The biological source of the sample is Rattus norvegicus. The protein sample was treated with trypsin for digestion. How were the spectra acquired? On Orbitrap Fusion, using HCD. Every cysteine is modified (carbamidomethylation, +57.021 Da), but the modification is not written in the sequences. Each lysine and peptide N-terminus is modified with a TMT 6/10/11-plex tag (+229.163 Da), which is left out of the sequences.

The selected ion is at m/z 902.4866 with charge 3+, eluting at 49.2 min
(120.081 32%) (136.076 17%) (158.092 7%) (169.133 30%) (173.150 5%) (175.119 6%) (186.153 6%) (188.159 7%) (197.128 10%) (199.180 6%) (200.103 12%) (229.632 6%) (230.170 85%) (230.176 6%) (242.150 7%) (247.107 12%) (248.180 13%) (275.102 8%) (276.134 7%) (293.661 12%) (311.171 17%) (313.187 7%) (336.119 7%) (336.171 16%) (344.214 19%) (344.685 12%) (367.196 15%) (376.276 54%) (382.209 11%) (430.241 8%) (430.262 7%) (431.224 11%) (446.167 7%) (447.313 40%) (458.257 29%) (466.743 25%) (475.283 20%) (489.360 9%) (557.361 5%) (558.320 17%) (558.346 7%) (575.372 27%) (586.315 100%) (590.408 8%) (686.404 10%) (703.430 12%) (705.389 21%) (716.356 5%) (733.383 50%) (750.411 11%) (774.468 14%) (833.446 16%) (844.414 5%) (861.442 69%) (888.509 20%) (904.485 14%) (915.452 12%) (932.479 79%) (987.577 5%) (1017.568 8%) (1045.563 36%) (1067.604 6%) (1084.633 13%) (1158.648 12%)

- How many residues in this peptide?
  It has 20 residues.

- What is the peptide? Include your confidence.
  NNQFQALLQYGDPVNAQQAK
Confidence: high

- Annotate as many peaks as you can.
  376.276 [y1], 447.313 [y2], 575.372 [y3], 703.430 [y4], 774.468 [y5], 888.509 [y6], 987.577 [y7], 1084.633 [y8], 344.214 [b1], 458.257 [b2], 586.315 [b3], 733.383 [b4], 861.442 [b5], 932.479 [b6], 1045.563 [b7], 1158.648 [b8], 557.361 [y3-H2O], 558.346 [y3-NH3], 686.404 [y4-NH3], 1067.604 [y8-NH3], 716.356 [b4-NH3], 844.414 [b5-NH3], 915.452 [b6-NH3], 430.262 [a2], 558.320 [a3], 705.389 [a4], 833.446 [a5], 904.485 [a6], 1017.568 [a7], 169.133 [int(PV-CO)], 197.128 [int(PV)], 200.103 [int(QA)], 242.150 [int(LQ)], 276.134 [int(QF)], 311.171 [int(PVN)], 313.187 [int(QAL)], 336.119 [int(YGD)], 382.209 [int(PVNA)], 120.081 [F immonium], 136.076 [Y immonium], 230.170 [cleaved tag]

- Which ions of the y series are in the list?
  y1, y2, y3, y4, y5, y6, y7 and y8.